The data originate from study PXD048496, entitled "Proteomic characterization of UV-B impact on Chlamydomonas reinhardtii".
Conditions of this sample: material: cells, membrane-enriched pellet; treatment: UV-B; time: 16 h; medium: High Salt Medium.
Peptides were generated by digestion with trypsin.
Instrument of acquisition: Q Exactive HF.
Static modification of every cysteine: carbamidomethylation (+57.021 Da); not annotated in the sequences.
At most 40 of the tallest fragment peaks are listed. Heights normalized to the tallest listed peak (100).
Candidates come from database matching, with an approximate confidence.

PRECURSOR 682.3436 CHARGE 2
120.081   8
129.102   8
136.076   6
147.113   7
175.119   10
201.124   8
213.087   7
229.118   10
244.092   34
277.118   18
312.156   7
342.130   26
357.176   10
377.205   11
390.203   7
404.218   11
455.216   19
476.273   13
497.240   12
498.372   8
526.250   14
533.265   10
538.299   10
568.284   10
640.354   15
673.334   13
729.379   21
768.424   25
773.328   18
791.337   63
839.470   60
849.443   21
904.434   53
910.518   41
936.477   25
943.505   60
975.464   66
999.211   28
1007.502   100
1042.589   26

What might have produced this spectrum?
  DAGLASM(+15.99)EEAILK	0.99

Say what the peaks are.
1007.50 y9, 791.34 b8, 943.51 y9-CH4SO, 244.09 b3, 936.48 y8, 849.44 y7, 773.33 b8-H2O, 673.33 p-H2O^2, 497.24 b6-H2O, 357.18 b4, 129.10 y1-H2O, 147.11 y1

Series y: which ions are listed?
y1, y7, y8 and y9.

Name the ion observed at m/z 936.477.
m/z 936.477 = y8; the last 8 residues (SMEEAILK), charge 1+.

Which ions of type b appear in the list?
b3, b4 and b8.